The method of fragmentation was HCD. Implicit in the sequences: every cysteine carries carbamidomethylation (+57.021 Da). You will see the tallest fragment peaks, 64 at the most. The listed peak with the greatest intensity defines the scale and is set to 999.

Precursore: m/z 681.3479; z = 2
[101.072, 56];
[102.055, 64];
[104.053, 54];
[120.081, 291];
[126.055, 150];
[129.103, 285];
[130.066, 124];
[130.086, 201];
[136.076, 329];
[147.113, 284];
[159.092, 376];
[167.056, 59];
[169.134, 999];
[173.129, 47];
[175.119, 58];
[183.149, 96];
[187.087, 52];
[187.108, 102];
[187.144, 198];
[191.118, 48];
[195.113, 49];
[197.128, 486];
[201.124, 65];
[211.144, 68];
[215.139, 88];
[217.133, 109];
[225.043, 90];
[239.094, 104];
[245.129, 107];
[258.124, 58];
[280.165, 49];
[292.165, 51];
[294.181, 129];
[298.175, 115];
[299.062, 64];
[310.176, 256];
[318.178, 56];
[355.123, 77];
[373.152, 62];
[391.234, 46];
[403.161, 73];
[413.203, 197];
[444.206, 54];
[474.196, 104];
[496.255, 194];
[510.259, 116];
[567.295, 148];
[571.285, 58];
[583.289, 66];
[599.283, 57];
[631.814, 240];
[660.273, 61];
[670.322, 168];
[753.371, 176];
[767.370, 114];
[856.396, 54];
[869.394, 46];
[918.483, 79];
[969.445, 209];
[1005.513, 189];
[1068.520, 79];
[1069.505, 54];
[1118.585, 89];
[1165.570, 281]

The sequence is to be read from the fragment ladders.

The precursor ion at m/z 681.3479 carries charge 2+, so its neutral mass is 1360.681 Da.

The y-ion series, read from the C-terminus, with a start of 19.018 (water plus a proton):
y1 147.113: +128.095 = K
y2 310.176: +163.063 = Y
y3 496.255: +186.079 = W
y4 567.295: +71.040 = A
y5 753.371: +186.076 = W
y7 969.445: +216.074 = a mass that would fit D + T, or E + S
y8 1068.520: +99.075 = V
y9 1165.570: +97.050 = P
Intact peptide (MH+) less the final y ion: 196.12 = a mass that would fit P + V

b series, read from the N-terminus, starting from a proton (1.007):
b2 197.128: +196.121 = a mass that would fit P + V
b3 294.181: +97.053 = P

Combined: [196.121 Da]PV[216.074 Da]WAWYK. These steps give only the mass of each gap.

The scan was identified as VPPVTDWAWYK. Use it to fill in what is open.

196.121 = VP (calculated 196.121)
216.074 = TD (calculated 216.075)
Total: 1360.682 Da calculated, 1360.681 Da from the precursor.

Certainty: 0.99
Fragment matches:
- 169.134: a2+
- 197.128: b2+
- 159.092: Imm-W
- 136.076: Imm-Y
- 129.103: y1-H2O+
- 147.113: y1+
- 1165.570: y9+
- 310.176: y2+
- 631.814: y10++
- 969.445: y7+
- 130.086: y1-NH3+
- 413.203: int. PVTD
- 496.255: y3+
- 753.371: y5+
- 670.322: int. PVTDWA
- 567.295: y4+
- 294.181: b3+
- 510.259: int. PPVTD
- 298.175: int. PVT
- 474.196: int. TDWA
- 1068.520: y8+
- 403.161: int. TDW
- 583.289: y9++
- 201.124: int. VT
- 373.152: int. DWA
- 258.124: int. WA
- 599.283: int. PVTDW
- 444.206: int. WAW
- 292.165: y2-H2O+
- 195.113: int. PP
- 280.165: int. PVT-H2O
- 173.129: int. VT-CO